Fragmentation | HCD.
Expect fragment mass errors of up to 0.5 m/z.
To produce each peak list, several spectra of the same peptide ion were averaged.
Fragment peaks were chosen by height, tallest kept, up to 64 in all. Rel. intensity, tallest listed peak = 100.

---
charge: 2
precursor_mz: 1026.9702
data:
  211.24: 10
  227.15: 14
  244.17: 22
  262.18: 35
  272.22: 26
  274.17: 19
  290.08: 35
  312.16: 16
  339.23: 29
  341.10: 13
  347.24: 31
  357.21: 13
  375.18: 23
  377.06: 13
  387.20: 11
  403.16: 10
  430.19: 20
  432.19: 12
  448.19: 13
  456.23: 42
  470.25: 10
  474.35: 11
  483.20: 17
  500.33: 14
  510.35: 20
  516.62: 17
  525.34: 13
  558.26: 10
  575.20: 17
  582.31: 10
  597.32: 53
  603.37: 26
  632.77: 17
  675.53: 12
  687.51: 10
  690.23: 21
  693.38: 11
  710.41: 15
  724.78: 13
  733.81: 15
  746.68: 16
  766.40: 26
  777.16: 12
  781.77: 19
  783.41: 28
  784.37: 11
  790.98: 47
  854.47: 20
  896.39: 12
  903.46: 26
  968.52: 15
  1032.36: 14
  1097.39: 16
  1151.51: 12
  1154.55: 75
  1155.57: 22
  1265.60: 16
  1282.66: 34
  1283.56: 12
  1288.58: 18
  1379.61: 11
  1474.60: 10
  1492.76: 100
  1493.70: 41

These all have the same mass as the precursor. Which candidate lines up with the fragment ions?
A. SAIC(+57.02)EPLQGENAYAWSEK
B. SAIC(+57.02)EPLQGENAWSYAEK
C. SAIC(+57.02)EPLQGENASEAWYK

Candidate B: SAIC(+57.02)EPLQGENAWSYAEK.

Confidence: very high, 99%
Explained peaks: [(244.17, "a3+"), (272.22, "b3+"), (347.24, "y3+"), (432.19, "b4+"), (510.35, "y4+"), (597.32, "y5+"), (766.40, "y6-NH3+"), (783.41, "y6+"), (784.37, "y6+ isotope"), (854.47, "y7+"), (968.52, "y8+"), (1154.55, "y10+"), (1155.57, "y10+ isotope"), (1265.60, "y11-NH3+"), (1282.66, "y11+"), (1283.56, "y11+ isotope"), (1492.76, "y13+"), (1493.70, "y13+ isotope")]